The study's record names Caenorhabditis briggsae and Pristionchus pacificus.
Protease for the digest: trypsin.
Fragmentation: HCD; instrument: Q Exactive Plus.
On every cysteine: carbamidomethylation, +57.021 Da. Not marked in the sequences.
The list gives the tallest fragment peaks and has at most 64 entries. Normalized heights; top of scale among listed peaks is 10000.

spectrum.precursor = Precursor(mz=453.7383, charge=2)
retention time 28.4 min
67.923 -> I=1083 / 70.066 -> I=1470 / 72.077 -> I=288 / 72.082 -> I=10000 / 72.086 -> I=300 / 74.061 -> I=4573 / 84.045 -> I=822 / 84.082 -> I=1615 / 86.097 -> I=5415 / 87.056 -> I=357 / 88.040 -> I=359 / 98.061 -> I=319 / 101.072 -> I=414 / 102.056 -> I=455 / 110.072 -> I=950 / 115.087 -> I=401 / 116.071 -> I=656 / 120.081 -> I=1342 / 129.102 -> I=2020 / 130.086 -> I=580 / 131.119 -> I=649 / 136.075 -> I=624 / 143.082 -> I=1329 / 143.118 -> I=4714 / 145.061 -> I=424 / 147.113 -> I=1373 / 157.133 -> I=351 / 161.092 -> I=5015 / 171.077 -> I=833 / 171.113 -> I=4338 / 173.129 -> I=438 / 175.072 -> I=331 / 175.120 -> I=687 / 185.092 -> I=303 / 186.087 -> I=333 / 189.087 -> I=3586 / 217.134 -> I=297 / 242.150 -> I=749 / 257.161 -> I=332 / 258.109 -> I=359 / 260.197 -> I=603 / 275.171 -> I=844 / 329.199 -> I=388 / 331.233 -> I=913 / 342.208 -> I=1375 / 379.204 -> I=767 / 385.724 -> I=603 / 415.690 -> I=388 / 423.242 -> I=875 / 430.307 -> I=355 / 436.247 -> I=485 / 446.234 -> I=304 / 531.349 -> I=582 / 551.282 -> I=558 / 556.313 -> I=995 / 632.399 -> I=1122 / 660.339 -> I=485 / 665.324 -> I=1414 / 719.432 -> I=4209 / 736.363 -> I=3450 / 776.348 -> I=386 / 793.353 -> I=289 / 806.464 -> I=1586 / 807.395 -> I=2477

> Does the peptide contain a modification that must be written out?
No, none to report.

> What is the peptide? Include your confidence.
{"VAANFEQK": 0.99}

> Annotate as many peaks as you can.
72.082 (immonium V) | 84.045 (immonium E-H2O) | 84.082 (immonium K-NH3) | 87.056 (immonium N) | 101.072 (immonium Q) | 102.056 (immonium E) | 120.081 (immonium F) | 129.102 (y1-H2O) | 130.086 (y1-NH3) | 143.118 (a2) | 147.113 (y1) | 171.113 (b2) | 242.150 (b3) | 257.161 (y2-H2O) | 275.171 (y2) | 551.282 (y4) | 665.324 (y5) | 736.363 (y6) | 807.395 (y7)

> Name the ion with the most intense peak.
mz=72.082; ion=immonium V; description=the immonium ion of valine

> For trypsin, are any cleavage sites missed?
No, none.

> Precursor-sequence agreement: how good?
Calc. m/z 453.7376, error +1.5 ppm.